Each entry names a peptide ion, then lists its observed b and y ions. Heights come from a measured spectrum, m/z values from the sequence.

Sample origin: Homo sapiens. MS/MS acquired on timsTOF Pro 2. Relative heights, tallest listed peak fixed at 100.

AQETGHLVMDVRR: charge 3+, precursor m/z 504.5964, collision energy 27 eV
(1082.589, 20) [y9], (775.424, 57) [y6], (720.872, 33) [y12++], (676.356, 100) [y5], (656.843, 23) [y11++]
(592.322, 52) [y10++], (545.315, 33) [y4], (541.798, 36) [y9++], (513.287, 67) [y8++], (444.758, 85) [y7++]
(430.288, 52) [y3]

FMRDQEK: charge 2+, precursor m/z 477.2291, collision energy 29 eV
(807.345, 43) [b6], (806.383, 29) [y6], (678.303, 60) [b5], (675.342, 39) [y5], (550.244, 100) [b4]
(519.241, 11) [y4], (435.217, 5) [b3], (404.214, 18) [y3], (279.116, 20) [b2]

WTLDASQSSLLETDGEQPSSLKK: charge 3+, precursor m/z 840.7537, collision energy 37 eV
(1544.817, 9) [y14], (1432.695, 15) [b13], (1431.733, 27) [y13], (1318.649, 15) [y12], (1189.606, 18) [y11]
(1167.587, 25) [y22++], (1117.063, 93) [y21++], (1089.521, 25) [b10], (1088.558, 32) [y10], (1060.521, 50) [y20++]
(1003.008, 48) [y19++], (976.437, 60) [b9], (973.531, 18) [y9], (967.489, 100) [y18++], (923.973, 40) [y17++]
(889.405, 23) [b8], (859.944, 46) [y16++], (802.373, 14) [b7], (787.467, 30) [y7], (674.314, 12) [b6]
(659.828, 36) [y12++], (659.409, 72) [y6], (595.307, 46) [y11++], (587.282, 23) [b5], (544.783, 48) [y10++]
(516.245, 24) [b4], (394.237, 27) [y7++], (388.292, 16) [y3], (288.134, 14) [b2], (275.208, 54) [y2]

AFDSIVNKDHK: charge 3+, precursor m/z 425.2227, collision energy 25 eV
(1055.548, 4) [y9], (940.521, 22) [y8], (853.489, 54) [y7], (740.405, 100) [y6], (641.337, 71) [y5]
(601.812, 30) [y10++], (528.278, 38) [y9++], (527.294, 58) [y4], (495.748, 23) [b9++], (470.764, 27) [y8++]
(421.172, 27) [b4], (399.199, 31) [y3], (370.706, 49) [y6++], (284.172, 50) [y2], (219.113, 29) [b2]

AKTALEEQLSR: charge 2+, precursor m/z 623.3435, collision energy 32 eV
(1071.568, 13) [b10], (1046.548, 100) [y9], (984.536, 5) [b9], (945.500, 30) [y8], (874.463, 79) [y7]
(871.452, 19) [b8], (761.379, 64) [y6], (632.336, 37) [y5], (614.351, 29) [b6], (503.294, 49) [y4]
(485.308, 69) [b5]

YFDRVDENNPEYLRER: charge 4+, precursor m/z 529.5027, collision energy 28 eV
(925.405, 18) [b7], (796.362, 28) [b6], (767.368, 29) [y12++], (736.410, 19) [y5], (717.834, 32) [y11++]
(660.321, 36) [y10++], (595.799, 41) [y9++], (582.267, 16) [b4], (573.347, 32) [y4], (538.778, 56) [y8++]
(481.756, 100) [y7++]

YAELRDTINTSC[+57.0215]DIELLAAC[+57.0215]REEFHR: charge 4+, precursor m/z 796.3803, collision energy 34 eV
(1424.647, 40) [b12], (1264.617, 48) [b11], (1177.585, 56) [b10], (1111.010, 36) [y18++], (1076.537, 85) [b9]
(1053.988, 85) [y17++], (1004.488, 68) [b17++], (1003.465, 100) [y16++], (962.494, 68) [b8], (959.949, 66) [y15++]
(879.933, 99) [y14++], (849.410, 53) [b7], (826.883, 37) [b14++], (822.420, 69) [y13++], (770.341, 76) [b13++]
(765.878, 66) [y12++], (701.356, 56) [y11++], (644.814, 78) [y10++], (633.336, 44) [b5], (589.296, 72) [b10++]
(588.272, 45) [y9++], (552.754, 37) [y8++], (481.751, 44) [b8++], (425.209, 73) [b7++], (364.150, 41) [b3]
(235.108, 50) [b2]

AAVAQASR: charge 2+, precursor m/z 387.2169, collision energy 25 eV
(702.389, 28) [y7], (631.352, 45) [y6], (532.284, 100) [y5], (461.247, 32) [y4], (333.188, 18) [y3]

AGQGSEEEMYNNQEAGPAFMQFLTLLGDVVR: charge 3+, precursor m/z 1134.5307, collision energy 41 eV
(1638.634, 17) [b15], (1567.597, 16) [b14], (1391.771, 28) [y12], (1310.495, 29) [b12], (1260.731, 28) [y11]
(1242.123, 23) [y22++], (1196.452, 18) [b11], (1160.591, 29) [y21++], (1132.672, 24) [y10], (1103.570, 27) [y20++]
(1082.410, 31) [b10], (1046.548, 24) [y19++], (985.604, 43) [y9], (919.346, 30) [b9], (917.998, 45) [y17++]
(882.479, 55) [y16++], (872.520, 32) [y8], (853.969, 36) [y15++], (788.306, 27) [b8], (771.472, 97) [y7]
(769.924, 33) [y13++], (696.389, 33) [y12++], (659.263, 29) [b7], (658.388, 100) [y6], (566.840, 33) [y10++]
(545.304, 10) [y5], (530.221, 25) [b6], (488.283, 18) [y4], (401.178, 29) [b5]

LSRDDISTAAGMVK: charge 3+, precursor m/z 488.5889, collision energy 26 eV
(888.442, 20) [b8], (877.481, 6) [y9], (787.394, 24) [b7], (764.397, 100) [y8], (700.362, 58) [b6]
(677.365, 11) [y7], (675.838, 37) [y13++], (587.278, 93) [b5], (576.317, 71) [y6], (505.280, 36) [y5]
(472.251, 31) [b4], (434.243, 65) [y4], (394.201, 74) [b7++], (377.222, 39) [y3], (294.143, 30) [b5++]

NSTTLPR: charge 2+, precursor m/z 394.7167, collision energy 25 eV
(674.383, 44) [y6], (587.351, 59) [y5], (486.303, 100) [y4], (385.256, 12) [y3], (272.172, 15) [y2]

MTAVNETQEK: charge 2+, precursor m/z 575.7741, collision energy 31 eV
(1019.500, 88) [y9], (918.453, 43) [y8], (847.416, 45) [y7], (748.347, 92) [y6], (634.304, 48) [y5]
(517.244, 53) [b5], (505.262, 21) [y4], (403.201, 63) [b4], (304.133, 100) [b3]

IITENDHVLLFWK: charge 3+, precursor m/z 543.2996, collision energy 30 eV
(1401.716, 31) [y11], (1171.626, 9) [y9], (1057.583, 50) [y8], (1035.547, 38) [b9], (942.556, 15) [y7]
(922.463, 42) [b8], (805.497, 22) [y6], (706.429, 59) [y5], (701.362, 74) [y11++], (686.336, 24) [b6]
(650.838, 51) [y10++], (593.345, 36) [y4], (586.317, 49) [y9++], (529.295, 67) [y8++], (480.261, 29) [y3]
(471.782, 100) [y7++], (333.192, 55) [y2], (227.175, 51) [b2]